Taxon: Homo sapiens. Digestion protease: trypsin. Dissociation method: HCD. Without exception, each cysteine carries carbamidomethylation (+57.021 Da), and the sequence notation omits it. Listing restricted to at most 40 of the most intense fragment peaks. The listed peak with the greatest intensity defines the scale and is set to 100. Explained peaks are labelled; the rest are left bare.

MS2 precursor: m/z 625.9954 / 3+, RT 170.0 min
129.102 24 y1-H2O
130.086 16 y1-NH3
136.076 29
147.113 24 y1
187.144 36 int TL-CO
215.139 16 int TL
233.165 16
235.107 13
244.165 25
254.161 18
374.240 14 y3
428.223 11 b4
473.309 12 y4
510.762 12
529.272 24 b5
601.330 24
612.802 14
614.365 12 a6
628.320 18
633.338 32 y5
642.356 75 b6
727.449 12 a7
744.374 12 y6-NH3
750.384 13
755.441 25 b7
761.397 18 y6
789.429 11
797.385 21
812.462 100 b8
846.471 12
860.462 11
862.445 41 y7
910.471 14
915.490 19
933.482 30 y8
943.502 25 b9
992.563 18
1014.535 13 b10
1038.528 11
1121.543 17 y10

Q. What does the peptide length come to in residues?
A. It contains 17 residues.

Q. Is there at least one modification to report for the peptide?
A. No, nothing to report.

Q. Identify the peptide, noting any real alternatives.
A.
- RVGDTLLGMATQCVQVK - 0.99

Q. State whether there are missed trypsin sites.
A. Uncut after R1; total 1.

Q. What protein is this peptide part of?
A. Protein argonaute-4 (AGO4, Q9HCK5), residues 526 to 542; the same sequence is also encoded elsewhere (other genes: 2).

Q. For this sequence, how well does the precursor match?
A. The calculated m/z is 625.9975, so the error is -3.3 ppm.

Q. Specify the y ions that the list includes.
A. y1, y3, y4, y5, y6, y7, y8 and y10.